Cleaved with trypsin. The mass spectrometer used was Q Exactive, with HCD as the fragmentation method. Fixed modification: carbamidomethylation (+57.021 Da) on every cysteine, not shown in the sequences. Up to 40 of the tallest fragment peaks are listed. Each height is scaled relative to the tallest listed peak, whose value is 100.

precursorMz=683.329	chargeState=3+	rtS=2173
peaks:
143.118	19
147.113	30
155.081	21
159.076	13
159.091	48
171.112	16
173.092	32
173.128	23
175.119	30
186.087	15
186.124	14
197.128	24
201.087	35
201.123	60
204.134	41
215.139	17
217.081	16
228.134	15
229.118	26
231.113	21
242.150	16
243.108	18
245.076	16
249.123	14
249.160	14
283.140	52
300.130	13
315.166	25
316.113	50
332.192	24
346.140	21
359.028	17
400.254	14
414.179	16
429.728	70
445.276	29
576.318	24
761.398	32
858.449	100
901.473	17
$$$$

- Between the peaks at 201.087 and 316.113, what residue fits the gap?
  The spacing comes out at 115.026. That corresponds to aspartate (D), residue mass 115.027.

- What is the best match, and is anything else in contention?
  1. AEDLNQGVFTDPGQMLQGK [almost certain]

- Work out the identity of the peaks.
  858.45: y8
429.73: y8++
201.12: int(DL-CO)
283.14: int(PGQ)
316.11: b3
204.13: y2
201.09: b2
761.40: y7
173.09: a2
147.11: y1
445.28: y4
229.12: int(DL)
315.17: y3-NH3
576.32: y5
332.19: y3
155.08: int(PG)
231.11: int(FT-H2O)
243.11: int(NQ)
242.15: int(LQ)
217.08: int(TD)
245.08: int(ED)
414.18: int(PGQM)
186.09: int(QG)
228.13: int(LN)
249.12: int(FT)
186.12: y2-H2O
300.13: int(NQG)

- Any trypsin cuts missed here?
  No missed cleavages.

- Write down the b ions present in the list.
  b2 and b3.

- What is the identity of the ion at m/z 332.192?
  Ion y3 is the peak at m/z 332.192: the last 3 residues (QGK), charge 1+.

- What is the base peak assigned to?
  For m/z 858.449, the assignment is y8: the last 8 residues (PGQMLQGK), charge 1+.